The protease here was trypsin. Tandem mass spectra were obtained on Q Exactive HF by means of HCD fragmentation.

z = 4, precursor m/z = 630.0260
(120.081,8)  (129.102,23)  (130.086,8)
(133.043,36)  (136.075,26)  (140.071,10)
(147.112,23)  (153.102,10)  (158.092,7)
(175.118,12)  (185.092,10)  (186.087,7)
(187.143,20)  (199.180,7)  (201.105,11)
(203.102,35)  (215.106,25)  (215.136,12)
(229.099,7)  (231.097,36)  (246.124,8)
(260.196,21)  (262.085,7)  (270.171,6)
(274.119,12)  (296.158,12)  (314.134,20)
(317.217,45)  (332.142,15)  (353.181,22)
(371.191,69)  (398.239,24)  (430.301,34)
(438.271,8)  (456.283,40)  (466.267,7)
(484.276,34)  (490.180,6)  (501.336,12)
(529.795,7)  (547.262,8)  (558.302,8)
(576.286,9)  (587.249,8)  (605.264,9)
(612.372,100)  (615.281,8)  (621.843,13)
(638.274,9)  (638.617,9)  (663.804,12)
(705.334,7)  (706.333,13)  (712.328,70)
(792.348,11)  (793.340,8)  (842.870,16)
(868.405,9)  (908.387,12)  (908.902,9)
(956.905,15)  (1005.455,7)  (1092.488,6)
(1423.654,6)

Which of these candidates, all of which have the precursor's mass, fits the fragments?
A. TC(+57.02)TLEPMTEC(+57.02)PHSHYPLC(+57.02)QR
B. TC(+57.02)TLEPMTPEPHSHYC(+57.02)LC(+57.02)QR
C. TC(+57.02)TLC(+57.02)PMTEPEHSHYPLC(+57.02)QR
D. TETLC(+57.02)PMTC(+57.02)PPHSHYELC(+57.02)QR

D

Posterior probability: 0.99
Marked peaks:
imm(C(cam)) 133.043
imm(Y) 136.075
y1-NH3 158.092
y1 175.118
a2 203.102
b2 231.097
b3-H2O 314.134
b3 332.142
int C(+57.02)PMT 490.180
y4 576.286
b5-H2O 587.249
b5 605.264
y9 2+ 615.281
y15 3+ 638.274
y10 2+ 663.804
y5 705.334
y11 2+ 712.328
y12 2+ 792.348
y13 2+ 842.870
y6 868.405
y14 2+ 908.387
y15 2+ 956.905
y7 1005.455
y8 1092.488
y11 1423.654